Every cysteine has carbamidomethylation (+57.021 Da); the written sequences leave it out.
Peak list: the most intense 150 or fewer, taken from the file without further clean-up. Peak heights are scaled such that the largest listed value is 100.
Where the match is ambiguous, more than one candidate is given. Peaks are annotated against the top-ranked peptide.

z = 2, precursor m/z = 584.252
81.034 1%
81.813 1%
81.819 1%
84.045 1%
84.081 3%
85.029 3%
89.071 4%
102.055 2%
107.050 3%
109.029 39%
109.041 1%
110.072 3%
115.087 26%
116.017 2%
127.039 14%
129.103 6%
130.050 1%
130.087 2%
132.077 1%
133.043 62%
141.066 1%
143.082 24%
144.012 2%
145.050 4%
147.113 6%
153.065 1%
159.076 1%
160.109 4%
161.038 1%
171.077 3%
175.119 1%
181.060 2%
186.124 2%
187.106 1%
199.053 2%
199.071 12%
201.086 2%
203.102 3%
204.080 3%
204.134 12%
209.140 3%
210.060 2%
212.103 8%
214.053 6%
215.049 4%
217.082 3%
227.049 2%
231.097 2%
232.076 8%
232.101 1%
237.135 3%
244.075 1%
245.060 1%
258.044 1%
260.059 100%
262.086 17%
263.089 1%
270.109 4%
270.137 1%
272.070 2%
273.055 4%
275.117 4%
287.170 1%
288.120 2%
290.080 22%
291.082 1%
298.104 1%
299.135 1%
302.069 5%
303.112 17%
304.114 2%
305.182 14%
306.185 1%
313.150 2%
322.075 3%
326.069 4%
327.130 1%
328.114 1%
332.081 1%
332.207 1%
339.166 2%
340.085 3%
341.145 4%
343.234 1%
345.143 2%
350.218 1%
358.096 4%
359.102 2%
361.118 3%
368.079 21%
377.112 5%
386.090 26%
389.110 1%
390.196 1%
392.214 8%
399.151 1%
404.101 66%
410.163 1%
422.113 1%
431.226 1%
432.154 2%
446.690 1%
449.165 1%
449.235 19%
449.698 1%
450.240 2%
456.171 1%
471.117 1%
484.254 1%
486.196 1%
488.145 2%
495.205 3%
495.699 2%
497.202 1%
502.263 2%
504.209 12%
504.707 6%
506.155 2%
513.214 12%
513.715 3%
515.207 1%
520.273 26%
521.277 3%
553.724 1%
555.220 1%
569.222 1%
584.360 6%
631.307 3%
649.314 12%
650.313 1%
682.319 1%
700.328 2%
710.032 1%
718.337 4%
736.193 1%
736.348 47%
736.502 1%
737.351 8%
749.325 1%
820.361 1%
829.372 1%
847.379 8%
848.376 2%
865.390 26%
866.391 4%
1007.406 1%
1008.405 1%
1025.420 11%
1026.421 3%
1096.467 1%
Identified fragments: {"147.113": "y1 +K", "204.134": "y2 +G", "305.182": "y3 +T", "392.214": "y4 +S", "449.235": "y5 +G", "520.273": "y6 +A", "649.314": "y7 +E", "736.348": "y8 +S", "865.390": "y9 +E", "1025.420": "y10 +C", "513.214": "y10++", "1096.467": "y11 +A", "143.082": "b2 +AA", "303.112": "b3 +C", "432.154": "b4 +E", "129.103": "y1-H2O", "130.087": "y1-NH3", "186.124": "y2-H2O", "187.106": "y2-NH3", "287.170": "y3-H2O", "431.226": "y5-H2O", "502.263": "y6-H2O", "631.307": "y7-H2O", "718.337": "y8-H2O", "847.379": "y9-H2O", "1007.406": "y10-H2O", "504.209": "y10-H2O++", "115.087": "a2", "275.117": "a3", "270.109": "internal SEA-H2O", "288.120": "internal SEA", "345.143": "internal SEAG", "359.102": "internal CES-H2O", "361.118": "internal ACE", "377.112": "internal CES", "506.155": "internal CESE", "84.045": "Imm-E-H2O", "84.081": "Imm-K-NH3", "102.055": "Imm-E", "133.043": "Imm-C(cam)", "304.114": "b3 isotope", "306.185": "y3 isotope", "450.240": "y5 isotope", "504.707": "y10-H2O++ isotope", "513.715": "y10++ isotope", "521.277": "y6 isotope", "650.313": "y7 isotope", "737.351": "y8 isotope", "848.376": "y9-H2O isotope", "866.391": "y9 isotope", "1008.405": "y10-H2O isotope", "1026.421": "y10 isotope"}
Best hit: AACESEAGSTGK
Match confidence: 99%
Modifications: only the fixed ones
Chemical formula: C44H74N14O21S
Share of listed intensity explained: 46%
Bonds covered: 11 of 11
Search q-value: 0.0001
Organism: Caenorhabditis elegans
Measured neutral mass: 1166.489 Da
Order taken from the database: none

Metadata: The study covers Caenorhabditis elegans and Homo sapiens. Peptides were generated by digestion with trypsin. Note that the data were acquired on Q Exactive HF with HCD fragmentation.